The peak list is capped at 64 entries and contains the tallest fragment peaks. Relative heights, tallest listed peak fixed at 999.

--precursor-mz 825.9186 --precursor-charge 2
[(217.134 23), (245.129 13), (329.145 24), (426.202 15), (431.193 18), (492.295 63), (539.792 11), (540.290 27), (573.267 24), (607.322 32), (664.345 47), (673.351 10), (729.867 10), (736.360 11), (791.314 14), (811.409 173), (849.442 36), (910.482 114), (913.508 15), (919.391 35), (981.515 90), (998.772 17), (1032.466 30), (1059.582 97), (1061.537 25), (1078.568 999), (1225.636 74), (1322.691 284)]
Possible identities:
#1 VGGDPFPAVFGDFLGR - secure, 99%
Mods: none; Formula: C78H111N19O21; Error: +1.5 ppm; Explained intensity: 86%; Species: Mus musculus; Precursor neutral mass: 1649.823 Da; Residues the ladder does not order: V1-D4, F13-R16
Peak identities: 492.295: y(4), 607.322: y(5), 664.345: y(6), 811.409: y(7), 910.482: y(8), 981.515: y(9), 1078.568: y(10), 539.792: y(10)++, 1225.636: y(11), 1322.691: y(12), 329.145: b(4), 426.202: b(5), 573.267: b(6), 1061.537: y(10)-NH3, 217.134: PF-CO internal, 245.129: PF internal

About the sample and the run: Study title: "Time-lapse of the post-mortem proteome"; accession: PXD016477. Origin (species): Mus musculus. Sample conditions: strain: CBB6F1; material: mandible (dentary); genotype: wild type; treatment: post-mortem at 21 °C; time: 24 h post-mortem. Enzyme used for proteolysis: trypsin. Instrument for these spectra: Q Exactive.